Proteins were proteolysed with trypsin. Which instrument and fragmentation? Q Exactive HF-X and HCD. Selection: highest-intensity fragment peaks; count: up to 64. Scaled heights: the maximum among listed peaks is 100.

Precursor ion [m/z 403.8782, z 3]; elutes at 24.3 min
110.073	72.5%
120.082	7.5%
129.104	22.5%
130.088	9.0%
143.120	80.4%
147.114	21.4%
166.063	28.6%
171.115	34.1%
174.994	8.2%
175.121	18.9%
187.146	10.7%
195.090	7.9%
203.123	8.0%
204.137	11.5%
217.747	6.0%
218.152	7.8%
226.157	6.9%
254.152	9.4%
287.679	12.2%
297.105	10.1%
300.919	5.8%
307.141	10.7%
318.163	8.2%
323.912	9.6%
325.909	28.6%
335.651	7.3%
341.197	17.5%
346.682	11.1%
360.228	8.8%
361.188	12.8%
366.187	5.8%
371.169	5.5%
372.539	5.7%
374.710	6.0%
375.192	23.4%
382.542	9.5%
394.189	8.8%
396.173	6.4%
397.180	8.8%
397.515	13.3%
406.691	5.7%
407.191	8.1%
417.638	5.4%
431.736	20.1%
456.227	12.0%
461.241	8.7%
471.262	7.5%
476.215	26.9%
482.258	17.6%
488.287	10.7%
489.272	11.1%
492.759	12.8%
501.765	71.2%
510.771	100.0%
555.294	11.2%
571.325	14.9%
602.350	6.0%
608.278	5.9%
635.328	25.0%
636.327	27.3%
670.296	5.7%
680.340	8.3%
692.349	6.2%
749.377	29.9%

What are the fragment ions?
{"147.11": "y1", "204.14": "y2", "341.20": "y3", "456.23": "y4", "555.29": "y5", "692.35": "y6", "346.68": "y6 2+", "749.38": "y7", "375.19": "y7 2+", "129.10": "y1-H2O", "130.09": "y1-NH3", "366.19": "y7-H2O 2+", "382.54": "prec-CH4SO 3+", "110.07": "imm. H"}

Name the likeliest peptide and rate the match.
VTIM[Oxidation]GHVDHGK 99%

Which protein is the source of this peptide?
Translation initiation factor IF-2 (infB, A0AB35FX10, Leuconostoc gelidum), residues 342 to 352; the same sequence is also encoded elsewhere (other genes: 4).

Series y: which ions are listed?
y1, y2, y3, y4, y5, y6 and y7.